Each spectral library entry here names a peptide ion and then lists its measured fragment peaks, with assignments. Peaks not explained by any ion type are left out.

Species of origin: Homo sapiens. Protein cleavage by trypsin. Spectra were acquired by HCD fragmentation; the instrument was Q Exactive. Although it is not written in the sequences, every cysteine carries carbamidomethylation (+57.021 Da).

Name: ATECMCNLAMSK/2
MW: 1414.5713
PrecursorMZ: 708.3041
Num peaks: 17
102.056 28 immonium E
104.054 16 immonium M
129.104 100 y1-H2O
130.088 25 y1-NH3
133.044 18 immonium C(cam)
145.099 22 a2
147.115 55 y1
155.083 26 b2-H2O
173.097 19 b2
234.149 48 y2
284.125 19 b3-H2O
365.188 22 y3
436.228 25 y4
823.392 40 y7
954.439 34 y8
1114.469 32 y9
1243.507 15 y10
Probability: 99%

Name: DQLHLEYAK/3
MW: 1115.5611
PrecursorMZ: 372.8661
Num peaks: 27
84.045 25 immonium E-H2O
84.082 54 immonium K-NH3
86.097 87 immonium L/I
88.040 72 a1
102.056 29 immonium E
110.073 50 immonium H
129.104 100 y1-H2O
130.088 35 y1-NH3
136.078 42 immonium Y
147.115 57 y1
200.142 6 y2-H2O
201.128 7 y2-NH3
218.152 41 y2
223.158 10 internal LH-CO
227.071 10 b2-NH3
243.136 7 internal LE
244.093 11 b2
251.153 29 internal LH
329.185 10 a3
380.707 63 y6(2+)
381.214 44 y3
437.251 22 y7(2+)
492.255 16 y4-H2O
492.766 20 y8-NH3(2+)
510.260 15 y4
623.346 29 y5
760.403 6 y6
Probability: 99%